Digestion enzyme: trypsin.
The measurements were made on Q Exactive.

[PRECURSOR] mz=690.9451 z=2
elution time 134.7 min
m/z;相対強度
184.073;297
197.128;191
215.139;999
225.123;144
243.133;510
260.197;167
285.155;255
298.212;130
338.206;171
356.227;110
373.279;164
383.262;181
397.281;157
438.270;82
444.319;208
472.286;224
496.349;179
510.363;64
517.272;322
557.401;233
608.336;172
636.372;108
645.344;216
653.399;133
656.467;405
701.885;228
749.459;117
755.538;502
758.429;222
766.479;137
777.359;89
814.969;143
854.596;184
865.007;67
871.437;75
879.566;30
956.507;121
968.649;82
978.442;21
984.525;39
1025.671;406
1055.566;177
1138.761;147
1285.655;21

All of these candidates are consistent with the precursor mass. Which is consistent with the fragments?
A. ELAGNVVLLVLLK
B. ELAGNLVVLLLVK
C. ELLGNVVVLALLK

(C)
How many b and y ions does each candidate match? 4 for A, 2 for B and 11 for C.

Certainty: confident, 99%
Explained peaks: 260.197 is y2, 373.279 is y3, 444.319 is y4, 557.401 is y5, 656.467 is y6, 755.538 is y7, 854.596 is y8, 968.649 is y9, 1025.671 is y10, 1138.761 is y11, 243.133 is b2, 225.123 is b2-H2O, 338.206 is b3-H2O, 608.336 is b6-H2O, 215.139 is a2, 285.155 is int(LGN), 298.212 is int(VVV), 383.262 is int(VVLA), 397.281 is int(VLAL)